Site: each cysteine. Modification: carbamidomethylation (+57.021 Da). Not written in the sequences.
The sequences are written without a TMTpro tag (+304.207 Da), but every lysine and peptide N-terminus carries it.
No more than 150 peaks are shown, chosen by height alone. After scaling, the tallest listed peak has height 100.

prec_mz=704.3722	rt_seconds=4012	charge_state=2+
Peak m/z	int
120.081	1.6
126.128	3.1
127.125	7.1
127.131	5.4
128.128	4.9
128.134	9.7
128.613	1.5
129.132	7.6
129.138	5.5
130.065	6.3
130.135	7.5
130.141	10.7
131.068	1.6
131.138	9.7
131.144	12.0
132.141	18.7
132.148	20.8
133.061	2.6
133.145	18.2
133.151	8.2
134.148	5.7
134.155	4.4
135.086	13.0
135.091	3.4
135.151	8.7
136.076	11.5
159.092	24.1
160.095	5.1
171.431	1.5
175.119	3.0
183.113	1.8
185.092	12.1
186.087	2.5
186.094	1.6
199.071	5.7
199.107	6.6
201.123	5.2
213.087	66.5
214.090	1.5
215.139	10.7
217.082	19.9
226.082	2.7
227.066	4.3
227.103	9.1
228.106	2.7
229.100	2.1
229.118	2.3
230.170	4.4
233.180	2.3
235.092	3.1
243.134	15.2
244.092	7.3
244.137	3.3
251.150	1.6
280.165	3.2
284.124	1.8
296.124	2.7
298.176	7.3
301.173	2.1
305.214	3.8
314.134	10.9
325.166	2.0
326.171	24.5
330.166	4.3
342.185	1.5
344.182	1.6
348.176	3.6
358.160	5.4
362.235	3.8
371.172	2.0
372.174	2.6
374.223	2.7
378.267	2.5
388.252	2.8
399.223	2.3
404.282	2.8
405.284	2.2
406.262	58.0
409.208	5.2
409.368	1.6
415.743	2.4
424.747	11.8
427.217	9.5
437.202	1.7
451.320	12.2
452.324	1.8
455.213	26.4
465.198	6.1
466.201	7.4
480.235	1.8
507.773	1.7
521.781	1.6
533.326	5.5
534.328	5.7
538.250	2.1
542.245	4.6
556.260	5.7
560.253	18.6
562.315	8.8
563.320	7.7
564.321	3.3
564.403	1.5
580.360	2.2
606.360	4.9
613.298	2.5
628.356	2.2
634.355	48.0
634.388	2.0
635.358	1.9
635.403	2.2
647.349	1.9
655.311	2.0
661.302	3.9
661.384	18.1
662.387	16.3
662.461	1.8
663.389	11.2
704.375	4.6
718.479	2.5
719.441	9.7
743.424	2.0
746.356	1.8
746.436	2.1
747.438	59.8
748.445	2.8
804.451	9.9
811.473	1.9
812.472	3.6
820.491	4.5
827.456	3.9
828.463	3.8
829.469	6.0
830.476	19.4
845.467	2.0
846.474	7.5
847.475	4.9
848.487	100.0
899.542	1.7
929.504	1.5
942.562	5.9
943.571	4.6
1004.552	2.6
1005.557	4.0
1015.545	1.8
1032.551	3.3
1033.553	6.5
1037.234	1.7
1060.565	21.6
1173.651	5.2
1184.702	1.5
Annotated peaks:
| m/z | ion |
|---|---|
| 126.128 | reporter |
| 127.125 | reporter |
| 127.131 | reporter |
| 128.128 | reporter |
| 128.134 | reporter |
| 129.132 | reporter |
| 129.138 | reporter |
| 130.135 | reporter |
| 130.141 | reporter |
| 131.138 | reporter |
| 131.144 | reporter |
| 132.141 | reporter |
| 132.148 | reporter |
| 133.145 | reporter |
| 133.151 | reporter |
| 134.148 | reporter |
| 134.155 | reporter |
| 135.151 | reporter |
| 185.092 | int(PD-CO) |
| 186.094 | int(PD-CO) iso1 |
| 199.107 | int(TP) |
| 201.123 | int(DL-CO) |
| 213.087 | int(PD) |
| 214.090 | int(PD) iso1 |
| 215.139 | int(IT) |
| 217.082 | y2-H2O+ |
| 229.100 | int(PM) |
| 229.118 | int(DL) |
| 235.092 | y2+ |
| 243.134 | int(LE) |
| 244.137 | int(LE) iso1 |
| 296.124 | int(TPD-H2O) |
| 305.214 | tag ion |
| 314.134 | int(TPD) |
| 326.171 | int(PDL) |
| 330.166 | y3-H2O+ |
| 342.185 | int(PMI) |
| 348.176 | y3+ |
| 358.160 | int(DLE) |
| 378.267 | a1+ |
| 406.262 | b1+ |
| 427.217 | int(ITPD) |
| 455.213 | int(PDLE) |
| 542.245 | y5-H2O+ |
| 560.253 | y5+ |
| 606.360 | a3+ |
| 634.355 | b3+ |
| 635.358 | b3+ iso1 |
| 655.311 | int(PMITPD) |
| 661.302 | y6+ |
| 704.375 | prec++ |
| 719.441 | a4+ |
| 747.438 | b4+ |
| 748.445 | b4+ iso1 |
| 820.491 | a5+ |
| 830.476 | b5-H2O+ |
| 848.487 | b5+ |
| 1060.565 | b7+ |
| 1173.651 | b8+ |
Candidate sequences:
1. TPMITPDLES (almost certain)
Mods: only the fixed ones
Calculated monoisotopic mass: 1406.7288 Da
Error: +0.8 ppm
Explained intensity: 66%
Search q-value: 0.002
Cleavage: one end was not made by the enzyme
Residues whose order the peaks leave open: P2-M3, P6-D7, E9-S10

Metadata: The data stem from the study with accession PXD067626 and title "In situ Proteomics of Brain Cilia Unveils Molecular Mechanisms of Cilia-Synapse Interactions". Species: Mus musculus. Conditions of this sample: extract: streptavidin-enriched biotinylated proteins; fraction: fraction 3. Digested with trypsin. Note that fragmentation was by HCD.